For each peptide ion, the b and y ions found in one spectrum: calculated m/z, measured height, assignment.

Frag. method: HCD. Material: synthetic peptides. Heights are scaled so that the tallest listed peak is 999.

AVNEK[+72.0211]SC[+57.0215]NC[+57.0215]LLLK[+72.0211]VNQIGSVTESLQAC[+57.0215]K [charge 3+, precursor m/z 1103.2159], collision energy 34
-----
147.113|398 "y1"
171.113|200 "b2"
285.156|248 "b3"
414.198|388 "b4"
468.726|70 "y8(2+)"
614.314|510 "b5"
619.323|96 "y5"
646.829|999 "y12(2+)"
701.346|175 "b6"
974.014|123 "y17(2+)"
1093.551|240 "b18(2+)"
1179.567|375 "y11"
1534.753|175 "y14"
-----

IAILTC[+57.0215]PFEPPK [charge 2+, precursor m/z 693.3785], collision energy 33
-----
147.113|138 "y1"
185.128|433 "b2"
244.166|177 "y2"
298.213|243 "b3"
341.218|999 "y3"
470.261|45 "y4"
714.382|172 "y6"
874.413|64 "y7"
975.460|133 "y8"
-----

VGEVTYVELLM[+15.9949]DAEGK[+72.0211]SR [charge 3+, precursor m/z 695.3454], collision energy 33
-----
157.097|150 "b2"
175.119|999 "y1"
262.151|139 "y2"
286.140|282 "b3"
385.208|166 "b4"
519.289|487 "y4"
648.331|408 "y5"
649.319|203 "b6"
719.368|207 "y6"
834.395|372 "y7"
877.430|204 "b8"
981.431|147 "y8"
-----

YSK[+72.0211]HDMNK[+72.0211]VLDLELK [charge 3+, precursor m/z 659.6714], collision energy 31
-----
147.113|366 "y1"
251.103|48 "b2"
260.197|369 "y2"
352.156|17 "b5(2+)"
365.721|60 "y6(2+)"
389.239|87 "y3"
415.255|12 "y7(2+)"
451.219|33 "b3"
502.324|339 "y4"
515.313|30 "y8(2+)"
574.756|384 "b8(2+)"
588.278|28 "b4"
617.350|524 "y5"
624.290|75 "b9(2+)"
680.832|10 "b10(2+)"
695.368|2 "y11(2+)"
703.305|124 "b5"
730.435|999 "y6"
738.345|6 "b11(2+)"
763.898|35 "y12(2+)"
829.503|531 "y7"
834.345|150 "b6"
863.956|30 "y13(2+)"
907.472|152 "y14(2+)"
948.388|308 "b7"
1029.619|67 "y8"
1143.662|62 "y9"
1148.504|196 "b8"
1247.573|53 "b9"
1389.729|9 "y11"
1475.683|14 "b11"
1526.788|8 "y12"
-----

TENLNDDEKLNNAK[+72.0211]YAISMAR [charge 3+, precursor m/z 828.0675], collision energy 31
-----
175.119|410 "y1"
231.098|805 "b2"
246.156|296 "y2"
289.160|2 "y5(2+)"
345.140|590 "b3"
377.197|129 "y3"
458.225|205 "b4"
464.229|539 "y4"
506.268|109 "y8(2+)"
530.233|16 "b9(2+)"
572.267|40 "b5"
577.313|364 "y5"
643.797|9 "b11(2+)"
648.350|723 "y6"
700.818|15 "b12(2+)"
712.372|16 "y12(2+)"
736.337|25 "b13(2+)"
776.419|116 "y13(2+)"
802.321|53 "b7"
811.413|999 "y7"
836.395|52 "b14(2+)"
840.941|78 "y14(2+)"
898.454|136 "y15(2+)"
931.364|16 "b8"
953.445|9 "b16(2+)"
955.967|107 "y16(2+)"
1011.529|391 "y8"
1012.989|370 "y17(2+)"
1053.503|12 "b18(2+)"
1069.531|94 "y18(2+)"
1082.566|165 "y9"
1119.023|55 "b19(2+)"
1126.552|187 "y19(2+)"
1154.542|2 "b20(2+)"
1172.543|23 "b10"
1191.074|11 "y20(2+)"
1196.609|96 "y10"
1310.652|205 "y11"
1400.629|16 "b12"
1423.736|111 "y12"
1471.666|64 "b13"
1680.874|5 "y14"
-----

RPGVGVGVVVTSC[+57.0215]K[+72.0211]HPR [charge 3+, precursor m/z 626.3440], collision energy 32
-----
175.119|761 "y1"
234.140|129 "b5(2+)"
272.172|999 "y2"
305.177|65 "y4(2+)"
312.185|56 "b7(2+)"
361.719|153 "b8(2+)"
409.231|191 "y3"
411.253|246 "b9(2+)"
460.787|48 "b10(2+)"
467.272|15 "b5"
623.362|534 "b7"
634.843|19 "b13(2+)"
722.431|986 "b8"
821.499|716 "b9"
920.568|242 "b10"
957.457|35 "y7"
1021.615|29 "b11"
1108.647|27 "b12"
1155.594|25 "y9"
-----

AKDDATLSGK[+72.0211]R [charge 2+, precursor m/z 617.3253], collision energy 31
-----
175.119|468 "y1"
200.139|400 "b2"
315.166|265 "b3"
430.193|235 "b4"
432.257|130 "y3"
460.246|45 "y8(2+)"
519.289|402 "y4"
581.807|274 "y10(2+)"
602.278|112 "b6"
632.373|305 "y5"
715.362|57 "b7"
733.420|539 "y6"
804.457|253 "y7"
859.416|31 "b9"
919.484|400 "y8"
1034.511|999 "y9"
1059.532|20 "b10"
1162.606|3 "y10"
-----

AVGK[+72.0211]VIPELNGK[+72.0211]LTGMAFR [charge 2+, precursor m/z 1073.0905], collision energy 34
-----
171.113|124 "b2"
175.119|82 "y1"
228.134|17 "b3"
322.187|38 "y2"
393.224|41 "y3"
428.250|598 "b4"
527.319|309 "b5"
581.286|76 "y5"
640.403|94 "b6"
682.334|85 "y6"
795.418|67 "y7"
995.534|36 "y8"
1052.556|999 "y9"
1505.778|94 "y13"
1618.862|23 "y14"
-----

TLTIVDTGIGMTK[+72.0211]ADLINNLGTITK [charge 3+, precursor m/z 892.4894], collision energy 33
-----
147.113|248 "y1"
215.139|999 "b2"
316.187|742 "b3"
429.271|214 "b4"
528.339|201 "b5"
643.366|97 "b6"
744.414|128 "b7"
801.435|181 "b8"
914.519|158 "b9"
971.541|84 "b10"
-----

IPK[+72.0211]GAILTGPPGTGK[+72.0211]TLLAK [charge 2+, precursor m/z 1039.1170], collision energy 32
-----
147.113|325 "y1"
211.144|182 "b2"
218.150|283 "y2"
331.234|230 "y3"
411.260|698 "b3"
444.318|77 "y4"
468.282|239 "b4"
529.316|90 "y10(2+)"
539.319|948 "b5"
545.366|169 "y5"
559.334|75 "b11(2+)"
638.369|50 "b13(2+)"
652.403|995 "b6"
713.419|66 "y14(2+)"
765.487|278 "b7"
805.480|34 "y16(2+)"
866.535|488 "b8"
923.556|161 "b9"
982.575|427 "y19(2+)"
1020.609|28 "b10"
1154.678|754 "y11"
1211.699|999 "y12"
1312.747|460 "y13"
1332.752|65 "b14"
1425.831|389 "y14"
1538.915|341 "y15"
1609.952|14 "y16"
1666.974|334 "y17"
1747.000|18 "b17"
-----

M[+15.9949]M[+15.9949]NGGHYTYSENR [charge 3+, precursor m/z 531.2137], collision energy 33
-----
175.119|583 "y1"
289.162|423 "y2"
295.078|64 "b2"
418.204|149 "y3"
505.237|577 "y4"
535.239|96 "y8(2+)"
563.749|155 "y9(2+)"
592.260|458 "y10(2+)"
668.300|820 "y5"
769.348|999 "y6"
932.411|638 "y7"
-----